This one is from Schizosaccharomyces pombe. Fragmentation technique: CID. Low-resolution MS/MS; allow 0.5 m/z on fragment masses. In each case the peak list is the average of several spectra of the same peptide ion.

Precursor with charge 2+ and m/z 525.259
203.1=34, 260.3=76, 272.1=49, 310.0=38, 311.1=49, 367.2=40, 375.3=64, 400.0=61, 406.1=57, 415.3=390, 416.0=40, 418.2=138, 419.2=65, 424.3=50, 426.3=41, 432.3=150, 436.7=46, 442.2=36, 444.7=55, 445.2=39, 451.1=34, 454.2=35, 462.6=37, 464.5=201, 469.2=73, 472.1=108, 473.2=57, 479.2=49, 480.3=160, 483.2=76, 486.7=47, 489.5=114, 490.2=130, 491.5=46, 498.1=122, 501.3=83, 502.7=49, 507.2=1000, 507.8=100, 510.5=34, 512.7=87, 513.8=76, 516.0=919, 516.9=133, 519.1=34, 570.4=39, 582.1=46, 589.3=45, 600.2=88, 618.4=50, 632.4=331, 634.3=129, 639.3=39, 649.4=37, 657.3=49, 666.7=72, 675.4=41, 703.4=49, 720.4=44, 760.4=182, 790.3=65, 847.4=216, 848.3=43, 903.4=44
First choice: DSSGATVGDLK
Match probability: 99%
Formula: C42H72N12O19
Intensity explained: 45%
Cleavages seen: 8 of 10
Protein: SWR1 complex bromodomain subunit bdf1 (bdf1, Q9Y7N0)
Organism: Schizosaccharomyces pombe
Residues whose order the peaks leave open: D1-S2, T6-V7
Peak labels:
y2 +LK	260.3
y3 +D	375.3
y4 +G	432.3
y6 +TV	632.4
y7 +A	703.4
y8 +G	760.4
y9 +S	847.4
y9(2+)	424.3
b2 +DS	203.1
b5 +SGA	418.2
b7 +TV	618.4
b8 +G	675.4
b9 +D	790.3
b10 +L	903.4
b3-18	272.1
b6-18	501.3
b7-18	600.2
b8-18	657.3
y4-17 or y9-18(2+)	415.3
p-18(2+)	516.0
y9 13C	848.3